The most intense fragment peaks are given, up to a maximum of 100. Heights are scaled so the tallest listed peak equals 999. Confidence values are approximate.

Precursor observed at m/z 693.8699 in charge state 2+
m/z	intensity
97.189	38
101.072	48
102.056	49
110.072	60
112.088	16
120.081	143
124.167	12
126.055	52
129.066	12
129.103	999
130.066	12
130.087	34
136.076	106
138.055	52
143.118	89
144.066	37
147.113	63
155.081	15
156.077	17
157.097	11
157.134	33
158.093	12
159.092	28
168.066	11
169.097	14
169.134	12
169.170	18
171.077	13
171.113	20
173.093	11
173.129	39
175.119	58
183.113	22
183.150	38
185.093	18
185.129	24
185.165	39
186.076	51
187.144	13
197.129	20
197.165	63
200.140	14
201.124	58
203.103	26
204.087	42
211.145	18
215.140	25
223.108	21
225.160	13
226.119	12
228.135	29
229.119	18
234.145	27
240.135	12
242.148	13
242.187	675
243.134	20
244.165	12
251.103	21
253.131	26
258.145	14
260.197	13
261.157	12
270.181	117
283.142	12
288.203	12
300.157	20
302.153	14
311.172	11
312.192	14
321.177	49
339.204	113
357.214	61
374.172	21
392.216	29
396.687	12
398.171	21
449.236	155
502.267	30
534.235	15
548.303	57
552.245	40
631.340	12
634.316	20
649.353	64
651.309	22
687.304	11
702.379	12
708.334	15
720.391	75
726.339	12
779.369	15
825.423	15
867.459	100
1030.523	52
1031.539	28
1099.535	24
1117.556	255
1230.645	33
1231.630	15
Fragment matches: 101.072 (internal GA-CO); 120.081 (immonium F); 129.066 (internal GA); 129.103 (a1); 130.087 (y1-NH3); 136.076 (immonium Y); 147.113 (y1); 155.081 (internal AT-H2O); 157.097 (b1); 173.093 (internal AT); 173.129 (internal IS-CO); 183.113 (internal IS-H2O); 201.124 (internal IS); 223.108 (internal SY-CO); 228.135 (internal VGA); 234.145 (y2); 240.135 (internal TVG-H2O); 242.187 (a2); 251.103 (internal SY); 258.145 (internal TVG); 270.181 (b2); 321.177 (y3); 339.204 (b3-H2O); 357.214 (b3); 392.216 (y4); 398.171 (internal SYF); 449.236 (y5); 502.267 (b4-H2O); 548.303 (y6); 631.340 (y7-H2O); 649.353 (y7); 702.379 (y8-H2O); 720.391 (y8); 867.459 (y9); 1030.523 (y10); 1099.535 (y11-H2O); 1117.556 (y11); 1230.645 (y12)
ID: [+57.0215]-VISYFATVGASSK
Confidence: fairly confident, 90%
Modified residues: carbamidomethylation on the N-terminus
Formula: C63H99N15O20
Calculated monoisotopic mass: 1385.7191 Da
Precursor error: +4.4 ppm
Protein: Myosin heavy chain isoform L (Mhc, A0A1B1NJ80)
Residues: 194-206
Observed mass: 1385.725 Da
Order not fixed by the main ion series: none

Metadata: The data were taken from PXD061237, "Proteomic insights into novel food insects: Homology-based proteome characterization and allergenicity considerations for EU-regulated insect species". Recorded for this sample: material: dried whole insect powder. The proteins were cleaved with trypsin. The data come from Q Exactive HF.